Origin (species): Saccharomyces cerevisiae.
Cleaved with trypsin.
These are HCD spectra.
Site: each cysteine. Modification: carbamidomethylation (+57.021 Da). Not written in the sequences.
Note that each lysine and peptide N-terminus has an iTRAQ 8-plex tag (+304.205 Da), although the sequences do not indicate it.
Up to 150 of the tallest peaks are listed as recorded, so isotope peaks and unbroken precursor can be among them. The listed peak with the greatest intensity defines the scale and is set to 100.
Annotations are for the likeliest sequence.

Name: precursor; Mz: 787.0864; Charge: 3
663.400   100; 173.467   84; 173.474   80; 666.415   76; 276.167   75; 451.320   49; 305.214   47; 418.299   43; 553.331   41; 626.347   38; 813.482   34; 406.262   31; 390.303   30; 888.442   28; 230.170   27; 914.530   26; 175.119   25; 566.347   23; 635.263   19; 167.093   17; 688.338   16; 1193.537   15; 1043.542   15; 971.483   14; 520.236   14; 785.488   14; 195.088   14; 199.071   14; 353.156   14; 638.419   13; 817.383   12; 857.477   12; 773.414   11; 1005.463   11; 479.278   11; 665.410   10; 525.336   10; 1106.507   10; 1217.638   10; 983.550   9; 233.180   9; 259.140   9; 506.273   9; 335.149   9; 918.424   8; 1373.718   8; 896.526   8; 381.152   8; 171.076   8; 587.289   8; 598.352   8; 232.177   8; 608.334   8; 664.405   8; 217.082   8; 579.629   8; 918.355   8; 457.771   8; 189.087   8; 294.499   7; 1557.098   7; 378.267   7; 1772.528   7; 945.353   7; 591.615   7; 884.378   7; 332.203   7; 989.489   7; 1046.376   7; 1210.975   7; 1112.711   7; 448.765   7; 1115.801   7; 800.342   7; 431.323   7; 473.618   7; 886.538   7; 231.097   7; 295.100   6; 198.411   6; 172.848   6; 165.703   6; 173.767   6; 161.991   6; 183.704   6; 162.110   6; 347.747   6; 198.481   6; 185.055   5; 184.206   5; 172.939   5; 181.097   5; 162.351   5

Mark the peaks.
mz,ion
663.400,y3
666.415,b3
451.320,y1
305.214,tag ion
553.331,b2
813.482,b4
406.262,b1
914.530,b5
566.347,y2
1043.542,y7
785.488,a4
638.419,a3
857.477,y5
525.336,a2
1217.638,b8
983.550,b6-H2O
1373.718,b10
896.526,b5-H2O
381.152,internal-GEGH
664.405,y3 M+1
378.267,a1
332.203,y3(2+)
886.538,a5

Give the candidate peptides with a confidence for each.
1. TFLFTSESVGEGHPDK: 99%

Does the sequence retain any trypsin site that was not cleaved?
Missed sites: 0.

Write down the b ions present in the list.
b1, b2, b3, b4, b5, b8 and b10.

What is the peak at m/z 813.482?
The annotation at m/z 813.482 is b4, which stands for the first 4 residues (TFLF), charge 1+.

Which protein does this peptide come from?
S-adenosylmethionine synthase 2 (SAM2, P19358), residues 6 to 21; number of other genes with the same peptide: 1.